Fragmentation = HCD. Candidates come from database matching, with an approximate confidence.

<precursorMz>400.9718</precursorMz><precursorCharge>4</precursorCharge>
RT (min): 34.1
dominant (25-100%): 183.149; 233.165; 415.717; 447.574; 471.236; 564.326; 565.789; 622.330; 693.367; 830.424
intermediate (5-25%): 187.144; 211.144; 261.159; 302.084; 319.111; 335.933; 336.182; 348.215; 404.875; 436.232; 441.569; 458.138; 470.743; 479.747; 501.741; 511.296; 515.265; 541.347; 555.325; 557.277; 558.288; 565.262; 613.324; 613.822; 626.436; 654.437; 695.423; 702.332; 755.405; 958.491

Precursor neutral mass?
Applying (m/z − 1.00728) × 4 yields 1599.858 Da.

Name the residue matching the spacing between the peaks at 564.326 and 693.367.
A difference of 129.041 is observed; it matches glutamate (E), residue mass 129.043.

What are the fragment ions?
183.149 internal PL-CO | 211.144 internal PL | 233.165 a2 | 261.159 b2 | 335.933 y11^4 | 336.182 y11^4+i | 415.717 y6^2 | 447.574 y11^3 | 470.743 y7-H2O^2 | 471.236 y7-NH3^2 | 479.747 y7^2 | 515.265 y8^2 | 557.277 y9-NH3^2 | 564.326 y4 | 565.789 y9^2 | 613.324 y10-H2O^2 | 613.822 y10-NH3^2 | 622.330 y10^2 | 693.367 y5 | 830.424 y6 | 958.491 y7

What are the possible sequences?
LFPLTAQHENFRK
How sure: 0.99